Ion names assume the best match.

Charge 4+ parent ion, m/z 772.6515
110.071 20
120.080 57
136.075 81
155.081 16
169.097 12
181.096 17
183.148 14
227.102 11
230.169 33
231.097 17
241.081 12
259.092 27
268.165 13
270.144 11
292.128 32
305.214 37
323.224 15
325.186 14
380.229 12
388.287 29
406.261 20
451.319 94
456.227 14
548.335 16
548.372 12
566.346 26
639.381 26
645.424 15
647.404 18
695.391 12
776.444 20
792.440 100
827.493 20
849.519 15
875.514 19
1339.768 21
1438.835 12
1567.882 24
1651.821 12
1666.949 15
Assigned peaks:
451.32: y1
566.35: y2
695.39: y3
792.44: y4
1339.77: y6
1438.84: y7
1567.88: y8
1666.95: y9
259.09: b2
548.34: y2-H2O
241.08: b2-H2O
231.10: a2
155.08: int PG
169.10: int PA
227.10: int PE
268.17: int PGL
270.14: int PAT
292.13: int YQ
325.19: int PGLG
456.23: int PGLGM
647.40: int VK(tmtpro)D
776.44: int EVK(tmtpro)D
120.08: Imm-F
136.08: Imm-Y
305.21: cleaved tag
Likeliest peptide: EEYQPATPGLGMFVEVK(tmtpro)DPEDK(tmtpro)
Assignment confidence: very likely
Mods: a TMTpro tag on K17 and a TMTpro tag on K22; Chemical formula: C126[13C]14H217N27[15N]4O44S; Calculated monoisotopic mass: 3086.5767 Da; Error: +0.0 ppm; Matched intensity: 72%; Protein match: Transmembrane emp24 domain-containing protein 9 (Tmed9, Q99KF1); Organism: Mus musculus; Precursor neutral mass: 3086.577 Da; Order not shown by the fragments: Y3-F13, K17-D18

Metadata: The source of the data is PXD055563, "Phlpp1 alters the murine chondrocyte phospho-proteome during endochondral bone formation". This sample is of Mus musculus origin. Experimental condition: material: chondrocytes; extract: total protein (unenriched); fraction: 09. The protease here was trypsin. Acquisition instrument: Orbitrap Fusion Lumos.